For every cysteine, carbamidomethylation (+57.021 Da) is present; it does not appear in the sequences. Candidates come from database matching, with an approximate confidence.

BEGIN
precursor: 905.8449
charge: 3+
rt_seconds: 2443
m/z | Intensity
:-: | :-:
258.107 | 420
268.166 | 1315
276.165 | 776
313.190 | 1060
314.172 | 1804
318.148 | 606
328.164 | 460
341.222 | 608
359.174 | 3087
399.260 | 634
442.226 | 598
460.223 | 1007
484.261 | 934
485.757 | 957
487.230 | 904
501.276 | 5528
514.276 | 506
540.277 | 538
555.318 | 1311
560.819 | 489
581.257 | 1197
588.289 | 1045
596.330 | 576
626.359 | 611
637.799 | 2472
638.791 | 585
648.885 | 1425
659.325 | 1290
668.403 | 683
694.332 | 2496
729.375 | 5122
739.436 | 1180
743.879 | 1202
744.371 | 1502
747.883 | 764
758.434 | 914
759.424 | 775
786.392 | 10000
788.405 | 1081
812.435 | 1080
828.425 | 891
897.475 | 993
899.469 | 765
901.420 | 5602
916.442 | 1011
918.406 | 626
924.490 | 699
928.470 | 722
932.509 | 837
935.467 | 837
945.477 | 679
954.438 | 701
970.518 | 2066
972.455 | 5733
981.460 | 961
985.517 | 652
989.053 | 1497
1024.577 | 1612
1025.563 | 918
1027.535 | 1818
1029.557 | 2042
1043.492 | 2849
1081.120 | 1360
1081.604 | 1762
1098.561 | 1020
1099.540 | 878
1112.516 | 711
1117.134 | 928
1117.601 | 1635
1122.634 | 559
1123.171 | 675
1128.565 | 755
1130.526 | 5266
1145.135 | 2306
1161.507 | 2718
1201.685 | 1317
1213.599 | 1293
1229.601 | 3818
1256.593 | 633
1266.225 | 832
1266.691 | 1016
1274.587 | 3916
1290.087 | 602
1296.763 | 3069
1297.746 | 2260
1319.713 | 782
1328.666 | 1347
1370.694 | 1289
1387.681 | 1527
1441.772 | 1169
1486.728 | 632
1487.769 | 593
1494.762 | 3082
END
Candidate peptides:
#1 ALELGALALQIKPAIDAGPDAWNLVR	0.99
Mods: none | Molecular formula: C124H203N33O35 | Calculated mass: 2714.5119 Da | Error: +0.3 ppm | Cleavages seen: 13 of 25 | Source protein: Protein-glutamate methylesterase/protein-glutamine glutaminase 2 (cheB2, Q1D225) | Position in protein: 98-123 | Organism: Myxococcus xanthus | Observed mass: 2714.513 Da | Residues whose order the peaks leave open: A1-L2, G5-A6, Q10-K12, P13-I15, P19-D20, A21-R26
Peaks accounted for:
314.172 b(3)
485.757 y(8) 2+
514.276 y(9) 2+
555.318 b(6)
668.403 b(7)
739.436 b(8)
747.883 y(14) 2+
758.434 y(6)
932.509 y(17) 2+
970.518 y(8)
989.053 y(18) 2+
1024.577 y(19) 2+
1027.535 y(9)
1081.120 y(20) 2+
1098.561 y(10)
1145.135 y(22) 2+
1201.685 y(23) 2+
1213.599 y(11)
1266.225 y(24) 2+
1494.762 y(14)

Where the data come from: The specimen is from Myxococcus xanthus DK 1622. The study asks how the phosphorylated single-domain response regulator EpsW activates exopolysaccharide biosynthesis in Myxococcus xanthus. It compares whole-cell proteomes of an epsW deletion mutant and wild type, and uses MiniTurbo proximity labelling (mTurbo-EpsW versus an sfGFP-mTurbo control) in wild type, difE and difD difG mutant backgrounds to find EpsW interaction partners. Sample conditions: strain: DK1622 background; material: cells. Digestion enzyme: trypsin. These are HCD spectra acquired on Orbitrap Exploris 480.